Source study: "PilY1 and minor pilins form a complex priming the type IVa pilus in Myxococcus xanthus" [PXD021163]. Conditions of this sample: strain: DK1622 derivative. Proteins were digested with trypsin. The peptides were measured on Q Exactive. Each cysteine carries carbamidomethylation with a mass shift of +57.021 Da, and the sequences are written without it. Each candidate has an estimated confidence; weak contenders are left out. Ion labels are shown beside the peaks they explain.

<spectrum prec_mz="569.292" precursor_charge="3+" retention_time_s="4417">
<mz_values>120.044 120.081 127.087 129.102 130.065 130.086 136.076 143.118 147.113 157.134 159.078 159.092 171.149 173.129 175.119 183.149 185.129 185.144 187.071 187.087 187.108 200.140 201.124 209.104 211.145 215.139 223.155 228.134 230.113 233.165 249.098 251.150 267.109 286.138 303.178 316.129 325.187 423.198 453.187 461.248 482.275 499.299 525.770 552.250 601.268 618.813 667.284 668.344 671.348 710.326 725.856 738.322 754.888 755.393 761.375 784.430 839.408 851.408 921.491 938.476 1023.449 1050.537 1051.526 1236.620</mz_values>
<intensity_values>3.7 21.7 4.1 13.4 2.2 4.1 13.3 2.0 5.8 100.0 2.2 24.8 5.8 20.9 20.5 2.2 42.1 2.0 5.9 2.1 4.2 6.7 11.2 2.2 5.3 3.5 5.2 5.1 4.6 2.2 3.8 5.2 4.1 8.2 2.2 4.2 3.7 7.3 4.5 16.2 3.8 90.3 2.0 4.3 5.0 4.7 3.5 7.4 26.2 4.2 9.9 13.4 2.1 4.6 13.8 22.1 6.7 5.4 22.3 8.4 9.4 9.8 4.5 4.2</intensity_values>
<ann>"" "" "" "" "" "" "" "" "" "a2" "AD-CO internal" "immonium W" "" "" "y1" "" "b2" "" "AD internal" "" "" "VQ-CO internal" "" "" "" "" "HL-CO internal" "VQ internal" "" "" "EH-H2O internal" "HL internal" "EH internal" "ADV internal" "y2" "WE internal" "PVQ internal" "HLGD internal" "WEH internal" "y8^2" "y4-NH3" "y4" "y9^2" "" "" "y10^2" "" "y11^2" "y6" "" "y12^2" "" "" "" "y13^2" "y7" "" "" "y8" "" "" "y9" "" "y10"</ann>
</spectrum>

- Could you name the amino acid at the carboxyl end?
  Arginine (R)

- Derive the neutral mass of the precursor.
  1704.854 Da; that is (m/z − 1.00728) times 3.

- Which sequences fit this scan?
  - ALADVWEHLGDPVQR - 99%

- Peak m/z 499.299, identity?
  m/z 499.299 is identified as y4, representing the last 4 residues (PVQR), charge 1+.

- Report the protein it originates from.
  Tetratricopeptide repeat protein (MXAN_3218, Q1D7F6), residues 159 to 173.